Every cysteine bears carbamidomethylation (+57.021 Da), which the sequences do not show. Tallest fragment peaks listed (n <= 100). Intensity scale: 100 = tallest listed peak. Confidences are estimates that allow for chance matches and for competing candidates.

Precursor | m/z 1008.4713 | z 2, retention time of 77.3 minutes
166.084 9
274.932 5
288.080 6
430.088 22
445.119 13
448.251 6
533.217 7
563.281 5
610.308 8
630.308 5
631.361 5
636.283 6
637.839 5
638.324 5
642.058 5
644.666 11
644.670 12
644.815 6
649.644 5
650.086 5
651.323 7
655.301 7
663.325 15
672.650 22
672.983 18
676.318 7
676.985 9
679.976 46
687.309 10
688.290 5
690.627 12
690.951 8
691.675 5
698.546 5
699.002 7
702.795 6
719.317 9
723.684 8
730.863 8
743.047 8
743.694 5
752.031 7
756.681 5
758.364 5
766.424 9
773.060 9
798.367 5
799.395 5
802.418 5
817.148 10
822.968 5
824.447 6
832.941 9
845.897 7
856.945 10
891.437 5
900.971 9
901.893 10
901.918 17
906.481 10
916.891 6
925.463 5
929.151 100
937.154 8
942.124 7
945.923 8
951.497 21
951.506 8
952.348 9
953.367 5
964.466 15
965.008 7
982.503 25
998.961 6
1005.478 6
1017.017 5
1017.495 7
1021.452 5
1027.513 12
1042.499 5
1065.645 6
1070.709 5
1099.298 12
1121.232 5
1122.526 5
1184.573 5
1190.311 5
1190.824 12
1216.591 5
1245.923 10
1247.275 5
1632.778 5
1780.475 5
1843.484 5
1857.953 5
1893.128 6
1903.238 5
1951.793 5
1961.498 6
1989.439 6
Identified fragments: 448.251 [y4], 563.281 [y5 +D], 951.497 [y8 +QFL], 952.348 [b8]
Sequence: FSNDTEEEIQFLDGMLK
ID confidence: highly likely, 90%
PTMs: none; Molecular formula: C88H134N20O32S; Mass error: +4.3 ppm; Share of listed intensity explained: 4%; Cleavages seen: 4 of 16; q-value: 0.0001; From protein: Formate--tetrahydrofolate ligase (fhs, A0A1R4A7E4); Location: 363-379; Species: Cuniculiplasma divulgatum; Residues whose order the peaks leave open: F1-E8, Q10-L12, G14-K17

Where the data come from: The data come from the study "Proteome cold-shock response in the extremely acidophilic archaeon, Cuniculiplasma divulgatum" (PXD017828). The sample was prepared from Cuniculiplasma divulgatum. Conditions of this sample: strain: S5 (JCM 30642T); material: cells; medium: modified DSMZ medium 88. Digestion: trypsin.